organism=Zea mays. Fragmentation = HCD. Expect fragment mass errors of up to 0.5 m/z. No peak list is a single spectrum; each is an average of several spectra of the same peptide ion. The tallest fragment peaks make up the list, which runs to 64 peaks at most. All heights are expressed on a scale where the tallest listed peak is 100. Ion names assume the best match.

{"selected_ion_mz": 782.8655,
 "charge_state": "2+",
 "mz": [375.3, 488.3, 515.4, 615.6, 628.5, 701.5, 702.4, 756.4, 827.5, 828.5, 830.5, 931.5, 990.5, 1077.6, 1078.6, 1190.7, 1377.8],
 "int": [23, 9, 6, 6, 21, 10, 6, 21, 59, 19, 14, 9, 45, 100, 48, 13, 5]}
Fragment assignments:
- 628.5: y5+
- 756.4: y6+ +Q
- 827.5: y7+ +A
- 990.5: y8+ +Y
- 1077.6: y9+ +S
- 1190.7: y10+ +L
- 375.3: b4+
- 488.3: b5+ +L
- 615.6: y11-H2O++
- 828.5: y7+ iso1
- 1078.6: y9+ iso1
Peptide: TSEGLSYAQNHETK
Match probability: 90%
Modifications: none
Calculated mass: 1563.7165 Da
Bond coverage: 6 of 13